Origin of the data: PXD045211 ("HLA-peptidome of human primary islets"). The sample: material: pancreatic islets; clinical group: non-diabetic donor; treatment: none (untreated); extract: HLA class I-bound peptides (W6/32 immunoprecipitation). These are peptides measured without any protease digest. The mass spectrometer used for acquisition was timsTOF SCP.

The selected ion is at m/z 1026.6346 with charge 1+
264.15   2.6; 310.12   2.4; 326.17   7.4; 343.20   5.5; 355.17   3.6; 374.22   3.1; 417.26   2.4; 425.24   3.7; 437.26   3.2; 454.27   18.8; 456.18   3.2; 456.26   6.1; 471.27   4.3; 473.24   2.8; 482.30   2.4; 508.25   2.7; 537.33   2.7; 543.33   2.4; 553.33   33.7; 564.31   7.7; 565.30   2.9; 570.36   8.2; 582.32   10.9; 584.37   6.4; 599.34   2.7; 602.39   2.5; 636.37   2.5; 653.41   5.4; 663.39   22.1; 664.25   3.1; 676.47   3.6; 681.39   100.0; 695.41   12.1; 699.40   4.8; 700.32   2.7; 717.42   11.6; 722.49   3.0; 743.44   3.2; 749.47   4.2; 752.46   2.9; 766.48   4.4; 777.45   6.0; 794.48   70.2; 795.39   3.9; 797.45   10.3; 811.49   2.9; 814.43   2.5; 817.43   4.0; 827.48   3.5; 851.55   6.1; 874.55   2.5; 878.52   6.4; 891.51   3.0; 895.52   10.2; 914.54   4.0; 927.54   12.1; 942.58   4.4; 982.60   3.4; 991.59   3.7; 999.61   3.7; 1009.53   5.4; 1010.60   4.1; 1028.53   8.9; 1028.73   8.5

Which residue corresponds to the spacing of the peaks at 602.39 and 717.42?
With a residue mass of 115.03, aspartate (D) matches the gap of 115.03.

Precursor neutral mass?
Mass (neutral) 1025.627 Da, computed as (m/z − 1.00728) × 1.

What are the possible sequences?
{"VPLDKQITI": "high"}

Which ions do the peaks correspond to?
681.39 (b6), 794.48 (b7), 553.33 (b5), 663.39 (b6-H2O), 454.27 (internal PLDK), 927.54 (y8), 695.41 (internal PLDKQI), 717.42 (y6), 582.32 (internal PLDKQ), 895.52 (b8), 326.17 (internal PLD), 584.37 (y5-H2O), 777.45 (b7-NH3), 343.20 (internal QIT), 699.40 (y6-H2O), 766.48 (a7), 425.24 (b4), 602.39 (y5)

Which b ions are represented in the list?
b4, b5, b6, b7 and b8.

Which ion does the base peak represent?
The identity of the m/z 681.39 peak is b6: the first 6 residues (VPLDKQ), charge 1+.

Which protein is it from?
Guanine nucleotide-binding protein-like 3 (GNL3, Q9BVP2), residues 295 to 303.

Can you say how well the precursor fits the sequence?
Taking 1026.6194 as the calculated m/z, the error equals +14.8 ppm.